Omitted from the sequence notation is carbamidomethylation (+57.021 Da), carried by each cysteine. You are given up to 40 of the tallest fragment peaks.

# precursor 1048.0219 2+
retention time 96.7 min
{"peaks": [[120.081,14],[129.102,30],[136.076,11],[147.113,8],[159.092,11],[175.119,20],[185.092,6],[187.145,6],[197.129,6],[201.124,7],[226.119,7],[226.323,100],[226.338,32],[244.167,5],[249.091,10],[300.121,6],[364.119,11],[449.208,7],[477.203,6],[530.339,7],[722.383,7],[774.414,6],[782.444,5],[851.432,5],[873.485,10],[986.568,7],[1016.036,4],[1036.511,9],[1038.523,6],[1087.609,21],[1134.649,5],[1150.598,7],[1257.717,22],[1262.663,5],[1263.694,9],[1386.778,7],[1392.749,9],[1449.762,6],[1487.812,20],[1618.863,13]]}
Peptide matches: {"M(ox)TDIMTEGITIVEDINKR": "99%"}
Mods: oxidation on M1 | Theoretical neutral mass: 2094.0337 Da | Error: -2.1 ppm | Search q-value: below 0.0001 | Protein match: Syntaxin-binding protein 1 (Stxbp1, P61765) | Protein positions: 47-64 | Measured neutral mass: 2094.029 Da | Order taken from the database: M1-T2, G8-I9, E13-D14, I15-K17
Peaks accounted for:
1257.717 y11
1087.609 y9
175.119 y1
1487.812 y13
1618.863 y14
364.119 b3
873.485 y7
249.091 b2
986.568 y8
1386.778 y12
449.208 a4
530.339 y4
477.203 b4
185.092 b2-CH4SO
774.414 y6
300.121 b3-CH4SO

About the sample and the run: The sample comes from Rattus norvegicus. Sample details: strain: Brown Norway; material: visual cortex; treatment: orchiectomy. Protease used: trypsin. Recorded on Orbitrap Exploris 480.